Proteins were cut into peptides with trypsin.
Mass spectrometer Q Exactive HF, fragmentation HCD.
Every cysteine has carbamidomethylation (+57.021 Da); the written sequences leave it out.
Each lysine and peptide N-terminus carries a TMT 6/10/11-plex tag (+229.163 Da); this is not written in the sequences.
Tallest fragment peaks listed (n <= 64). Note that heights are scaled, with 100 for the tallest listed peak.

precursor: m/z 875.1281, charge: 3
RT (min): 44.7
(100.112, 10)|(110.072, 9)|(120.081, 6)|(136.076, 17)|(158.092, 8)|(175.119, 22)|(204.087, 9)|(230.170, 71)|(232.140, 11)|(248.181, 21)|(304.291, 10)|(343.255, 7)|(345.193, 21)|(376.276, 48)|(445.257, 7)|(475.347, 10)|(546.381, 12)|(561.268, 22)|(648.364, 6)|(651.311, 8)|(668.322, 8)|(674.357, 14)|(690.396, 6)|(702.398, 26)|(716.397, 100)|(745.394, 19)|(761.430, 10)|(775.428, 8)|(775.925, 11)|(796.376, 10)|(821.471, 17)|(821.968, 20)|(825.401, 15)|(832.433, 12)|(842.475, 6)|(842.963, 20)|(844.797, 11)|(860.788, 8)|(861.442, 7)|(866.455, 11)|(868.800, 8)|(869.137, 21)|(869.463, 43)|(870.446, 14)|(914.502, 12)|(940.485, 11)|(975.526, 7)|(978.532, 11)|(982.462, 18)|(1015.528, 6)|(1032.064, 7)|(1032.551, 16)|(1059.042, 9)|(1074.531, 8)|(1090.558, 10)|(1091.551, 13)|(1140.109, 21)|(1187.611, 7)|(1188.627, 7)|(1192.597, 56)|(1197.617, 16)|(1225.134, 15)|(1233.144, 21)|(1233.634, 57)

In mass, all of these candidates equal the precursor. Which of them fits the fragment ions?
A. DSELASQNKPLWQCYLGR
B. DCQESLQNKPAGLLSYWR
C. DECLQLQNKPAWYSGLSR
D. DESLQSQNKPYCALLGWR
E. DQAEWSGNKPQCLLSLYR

Option: A; peptide: DSELASQNKPLWQCYLGR. Count of matched b and y ions: 21 for A, 4 for B, 5 for C, 8 for D and 4 for E.

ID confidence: 99%
Fragment matches: imm. Y (136.08), y1-NH3 (158.09), y1 (175.12), whole tag (230.17), y2 (232.14), b1 (345.19), b3 (561.27), y5 (668.32), b4 (674.36), b9++ (716.40), b5 (745.39), y10++ (775.43), y10++ isotope (775.93), y6 (796.38), b11++ (821.47), b11++ isotope (821.97), b6 (832.43), precursor-H2O+++ (869.14), precursor-NH3+++ (869.46), b12++ (914.50), y14++ (975.53), b13++ (978.53), y7 (982.46), y15++ (1032.06), b8 (1074.53), y17++ (1140.11), b16-H2O++ (1187.61), y9 (1192.60), b17++ (1225.13)